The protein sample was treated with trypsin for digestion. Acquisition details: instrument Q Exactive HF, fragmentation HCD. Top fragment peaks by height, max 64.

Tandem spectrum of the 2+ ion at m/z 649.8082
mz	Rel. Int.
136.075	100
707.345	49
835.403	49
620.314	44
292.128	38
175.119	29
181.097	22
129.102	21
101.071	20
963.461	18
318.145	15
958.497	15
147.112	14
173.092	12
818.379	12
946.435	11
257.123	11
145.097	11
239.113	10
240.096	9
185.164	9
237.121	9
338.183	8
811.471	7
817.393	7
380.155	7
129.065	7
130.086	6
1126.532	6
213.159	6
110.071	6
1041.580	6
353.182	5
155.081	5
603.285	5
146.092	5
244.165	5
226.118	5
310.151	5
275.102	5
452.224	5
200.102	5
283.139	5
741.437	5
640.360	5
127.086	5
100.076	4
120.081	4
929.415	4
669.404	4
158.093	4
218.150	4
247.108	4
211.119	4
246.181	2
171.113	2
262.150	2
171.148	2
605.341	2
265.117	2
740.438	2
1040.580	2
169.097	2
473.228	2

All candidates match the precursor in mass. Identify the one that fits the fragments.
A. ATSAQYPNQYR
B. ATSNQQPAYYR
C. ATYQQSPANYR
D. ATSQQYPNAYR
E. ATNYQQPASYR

Choice C (ATYQQSPANYR).

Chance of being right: 99%
Peak labels: {"101.071": "imm(Q)", "136.075": "imm(Y)", "145.097": "a2", "155.081": "b2-H2O", "158.093": "y1-NH3", "169.097": "internal-PA", "173.092": "b2", "175.119": "y1", "237.121": "internal-TY-CO", "247.108": "internal-TY-H2O", "257.123": "internal-QQ", "265.117": "internal-TY", "283.139": "internal-PAN", "292.128": "internal-YQ", "318.145": "b3-H2O", "338.183": "y2", "452.224": "y3", "473.228": "y8-H2O^2+", "603.285": "y5-NH3", "620.314": "y5", "707.345": "y6", "817.393": "y7-H2O", "818.379": "y7-NH3", "835.403": "y7", "946.435": "y8-NH3", "963.461": "y8", "1126.532": "y9"}